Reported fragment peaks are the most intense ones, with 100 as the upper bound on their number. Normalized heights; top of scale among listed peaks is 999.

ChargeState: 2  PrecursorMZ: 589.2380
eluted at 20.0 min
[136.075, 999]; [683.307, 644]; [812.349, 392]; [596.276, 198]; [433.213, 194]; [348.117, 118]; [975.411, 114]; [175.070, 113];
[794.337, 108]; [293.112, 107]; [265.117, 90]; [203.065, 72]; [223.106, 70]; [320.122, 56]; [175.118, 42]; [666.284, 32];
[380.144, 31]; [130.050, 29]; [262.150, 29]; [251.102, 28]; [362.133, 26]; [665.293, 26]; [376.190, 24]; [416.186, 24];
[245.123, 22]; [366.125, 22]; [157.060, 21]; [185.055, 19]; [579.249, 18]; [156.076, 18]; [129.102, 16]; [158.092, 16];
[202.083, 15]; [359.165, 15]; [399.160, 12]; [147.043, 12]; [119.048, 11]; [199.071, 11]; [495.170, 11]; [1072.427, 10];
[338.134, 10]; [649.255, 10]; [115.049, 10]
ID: DSYESYGNSR (0.99)
Molecular formula: C48H68N14O21; Calculated mass: 1176.4683 Da; Error: -5.9 ppm; Matched intensity: 94%; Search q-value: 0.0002; Residues the ladder does not order: D1-S2
Marked peaks:
136.075 → immonium Y
158.092 → y1-NH3
175.070 → a2
175.118 → y1
185.055 → b2-H2O
203.065 → b2
223.106 → SY-CO internal
245.123 → y2-NH3
251.102 → SY internal
262.150 → y2
265.117 → YE-CO internal
293.112 → YE internal
338.134 → a3
348.117 → b3-H2O
359.165 → y3-NH3
362.133 → SYE-H2O internal
366.125 → b3
376.190 → y3
380.144 → SYE internal
416.186 → y4-NH3
433.213 → y4
495.170 → b4
579.249 → y5-NH3
596.276 → y5
665.293 → y6-H2O
666.284 → y6-NH3
683.307 → y6
794.337 → y7-H2O
812.349 → y7
975.411 → y8

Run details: Derived from Homo sapiens. The sample: strain: A549; material: cell lysate immunoprecipitate; genotype: FGFR3 overexpression; extract: anti-FLAG immunoprecipitation. The digesting enzyme was trypsin. These are HCD spectra acquired on Orbitrap Exploris 480.